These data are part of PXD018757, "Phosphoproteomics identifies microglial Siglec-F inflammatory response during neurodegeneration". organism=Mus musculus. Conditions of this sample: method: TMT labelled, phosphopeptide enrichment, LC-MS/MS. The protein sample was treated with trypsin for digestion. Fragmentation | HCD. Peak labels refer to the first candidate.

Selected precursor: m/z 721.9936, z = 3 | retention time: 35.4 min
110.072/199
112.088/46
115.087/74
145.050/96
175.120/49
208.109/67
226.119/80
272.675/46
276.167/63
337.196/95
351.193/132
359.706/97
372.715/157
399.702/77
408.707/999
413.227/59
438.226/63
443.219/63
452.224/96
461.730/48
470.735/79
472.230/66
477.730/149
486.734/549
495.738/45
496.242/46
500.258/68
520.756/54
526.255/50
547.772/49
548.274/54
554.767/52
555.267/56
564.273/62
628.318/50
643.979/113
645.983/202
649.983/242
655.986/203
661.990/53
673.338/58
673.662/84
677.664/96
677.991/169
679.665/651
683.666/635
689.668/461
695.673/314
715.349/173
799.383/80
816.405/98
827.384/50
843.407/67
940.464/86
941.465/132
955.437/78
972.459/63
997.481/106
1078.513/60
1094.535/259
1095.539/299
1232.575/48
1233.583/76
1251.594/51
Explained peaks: y2 +RT (276.167), y3 +H (413.227), y4 +S (500.258), y5 +Q (628.318), y6 +S (715.349), y7 +Q (843.407), y8 +P (940.464), y8 2+ (470.735), y9 +G (997.481), y10 +P (1094.535), y10 2+ (547.772), b4 2+ (351.193), b5 +D (816.405), b5 2+ (408.707), b6 2+ +S (452.224), y8-H2O 2+ (461.730), b5-NH3 (799.383), b5-H2O 2+ (399.702), b6-H2O 2+ (443.219), b7-H3PO4 (972.459), b7-H3PO4 2+ (486.734), b14-H3PO4 2+ (827.384), H immonium (110.072), R-NH3 immonium (112.088), y10 2+ isotope (548.274), y10 isotope (1095.539)
Interpretation: [+229.1629]-GREEDSS[+79.9663]PGPQSQSHRT (0.80); else [+229.1629]-GREEDS[+79.9663]SPGPQSQSHRT (0.15)
Neutral mass: 2162.959 Da